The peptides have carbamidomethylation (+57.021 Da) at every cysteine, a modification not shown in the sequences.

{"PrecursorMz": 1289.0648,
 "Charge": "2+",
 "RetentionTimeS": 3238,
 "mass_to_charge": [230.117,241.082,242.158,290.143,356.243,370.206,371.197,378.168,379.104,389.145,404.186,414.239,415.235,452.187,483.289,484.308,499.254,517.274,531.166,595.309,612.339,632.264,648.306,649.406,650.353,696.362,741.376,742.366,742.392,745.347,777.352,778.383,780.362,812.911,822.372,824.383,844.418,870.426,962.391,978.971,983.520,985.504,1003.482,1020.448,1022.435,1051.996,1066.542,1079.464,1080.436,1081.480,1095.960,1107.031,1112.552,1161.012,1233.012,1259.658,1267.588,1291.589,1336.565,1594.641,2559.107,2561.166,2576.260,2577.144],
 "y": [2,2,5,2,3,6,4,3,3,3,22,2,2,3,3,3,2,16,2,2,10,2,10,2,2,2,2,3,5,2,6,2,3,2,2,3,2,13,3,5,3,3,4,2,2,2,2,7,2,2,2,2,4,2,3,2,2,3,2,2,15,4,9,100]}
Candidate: IQQLEEELEEEQGNMEMLNDR
Confidence in the match: 99%
Competing matches: none found
Calculated mass: 2576.1370 Da; Intensity explained: 61%; Backbone bonds with an ion: 15 of 20; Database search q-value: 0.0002; Neutral mass: 2576.115 Da
Fragment ions: 290.143 is y2+, 370.206 is b3+, 404.186 is y3+, 483.289 is b4+, 499.254 is y4-H2O+, 517.274 is y4+, 595.309 is b5-NH3+, 612.339 is b5+, 648.306 is y5+, 741.376 is b6+, 777.352 is y6+, 870.426 is b7+, 983.520 is b8+, 1022.435 is y8+, 1079.464 is y9+, 1095.960 is y18-NH3++, 1112.552 is b9+, 1336.565 is y11+, 1594.641 is y13+, 2577.144 is p+

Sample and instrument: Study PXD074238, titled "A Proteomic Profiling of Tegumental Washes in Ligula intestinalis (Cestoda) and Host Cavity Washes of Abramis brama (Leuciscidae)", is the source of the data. Experimental condition: extract: PBS wash with protease inhibitors. Protein digestion was performed with trypsin. Analysis was carried out on timsTOF Pro.